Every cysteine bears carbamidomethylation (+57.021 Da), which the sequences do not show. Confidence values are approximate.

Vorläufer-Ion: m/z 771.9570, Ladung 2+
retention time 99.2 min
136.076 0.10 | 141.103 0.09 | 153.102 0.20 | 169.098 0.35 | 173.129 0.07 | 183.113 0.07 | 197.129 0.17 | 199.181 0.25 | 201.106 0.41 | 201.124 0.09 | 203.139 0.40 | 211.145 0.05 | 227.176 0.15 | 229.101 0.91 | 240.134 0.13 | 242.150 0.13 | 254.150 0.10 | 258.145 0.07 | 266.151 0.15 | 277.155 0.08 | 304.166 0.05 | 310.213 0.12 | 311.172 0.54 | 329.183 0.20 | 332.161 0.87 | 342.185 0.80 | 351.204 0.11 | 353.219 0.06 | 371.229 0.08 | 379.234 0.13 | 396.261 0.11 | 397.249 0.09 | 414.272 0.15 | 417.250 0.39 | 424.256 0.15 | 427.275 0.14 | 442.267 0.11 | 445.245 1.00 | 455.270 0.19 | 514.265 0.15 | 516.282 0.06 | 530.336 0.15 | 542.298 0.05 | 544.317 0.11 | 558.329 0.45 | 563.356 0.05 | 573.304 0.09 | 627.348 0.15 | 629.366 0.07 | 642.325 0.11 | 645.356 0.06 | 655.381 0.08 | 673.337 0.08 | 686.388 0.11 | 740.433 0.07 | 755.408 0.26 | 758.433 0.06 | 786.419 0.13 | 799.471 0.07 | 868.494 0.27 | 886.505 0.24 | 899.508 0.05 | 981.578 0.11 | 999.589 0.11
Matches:
#1 AGLSLPAYLIPMLIA [0.85]
#2 none of these [0.15]
Formula: C74H123N15O18S
Calculated monoisotopic mass: 1541.8891 Da
Mass error: +6.7 ppm
Matched intensity: 53%
Cleavages seen: 6 of 14
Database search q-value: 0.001
From protein: Sodium/glutamate symporter (HMPREF9195_01427, A0AA87NRC1)
Residues: 246-260
Annotation: y2 = 203.139, y5 = 544.317, b3 = 242.150, b4 = 329.183, b5 = 442.267, b9 = 886.505, b10 = 999.589, b4-H2O = 311.172, b5-H2O = 424.256, b8-H2O = 755.408, b9-H2O = 868.494, b10-H2O = 981.578, a5 = 414.272, GLS-H2O internal = 240.134, GLS internal = 258.145, PAY internal = 332.161, IPM internal = 342.185, GLSL internal = 371.229, LPAY internal = 445.245, LIPM internal = 455.270, PAYLI internal = 558.329, PAYLIP internal = 655.381, imm(Y) = 136.076

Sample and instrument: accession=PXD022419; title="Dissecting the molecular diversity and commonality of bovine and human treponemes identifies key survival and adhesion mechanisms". Conditions of this sample: material: cell pellet. Digestion was done with trypsin. Run on Q Exactive.